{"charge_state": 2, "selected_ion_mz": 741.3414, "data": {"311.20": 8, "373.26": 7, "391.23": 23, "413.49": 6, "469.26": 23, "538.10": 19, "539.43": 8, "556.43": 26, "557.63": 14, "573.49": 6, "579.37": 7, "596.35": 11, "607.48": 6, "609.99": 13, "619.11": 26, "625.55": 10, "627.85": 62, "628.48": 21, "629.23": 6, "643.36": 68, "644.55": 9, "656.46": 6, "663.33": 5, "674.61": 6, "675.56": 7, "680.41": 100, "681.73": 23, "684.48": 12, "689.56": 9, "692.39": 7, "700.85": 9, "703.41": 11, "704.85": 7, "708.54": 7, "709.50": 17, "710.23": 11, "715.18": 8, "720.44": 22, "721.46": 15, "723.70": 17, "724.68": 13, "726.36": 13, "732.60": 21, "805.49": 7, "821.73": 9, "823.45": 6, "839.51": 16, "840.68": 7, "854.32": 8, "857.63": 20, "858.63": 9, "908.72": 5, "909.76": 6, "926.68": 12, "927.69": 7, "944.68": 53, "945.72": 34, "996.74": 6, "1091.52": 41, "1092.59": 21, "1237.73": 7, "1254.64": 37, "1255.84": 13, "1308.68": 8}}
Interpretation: NLYM[Oxidation]SLTSSFM[Oxidation]R
Reliability: near certain, 99%
Elemental formula: C63H100N16O21S2; Monoisotopic mass: 1480.6690 Da; Precursor error: -0.5 ppm; Intensity explained: 52%; Cleavages seen: 8 of 11; Measured neutral mass: 1480.668 Da; Stretches of unproven order: L6-T7, F10-R12
Explained peaks:
y(3) +FM[Oxidation]R 469.26
y(4) +S 556.43
y(5) +S 643.36
y(7) +LT 857.63
y(8) +S 944.68
y(9) +M[Oxidation] 1091.52
y(10) +Y 1254.64
y(10)^2+ 627.85
y(11)^2+ +L 684.48
b(3) +NLY 391.23
b(7) 839.51
y(6)-18 726.36
y(10)-17 1237.73
b(3)-18 373.26
b(5)-18 607.48
b(6)-18 720.44
prec-18^2+ 732.60
y(5) iso1 644.55
b(7) iso1 840.68
y(7) iso1 858.63
y(8) iso1 945.72
y(9) iso1 1092.59
y(10) iso1 1255.84

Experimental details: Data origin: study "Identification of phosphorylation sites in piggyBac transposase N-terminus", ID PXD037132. The sample was sourced from Homo sapiens. Sample details: material: purified piggyBac transposase (excised gel band); extract: in-gel AspN digest. Acquisition was done on LTQ Orbitrap Velos. Low-resolution MS/MS; allow 0.5 m/z on fragment masses.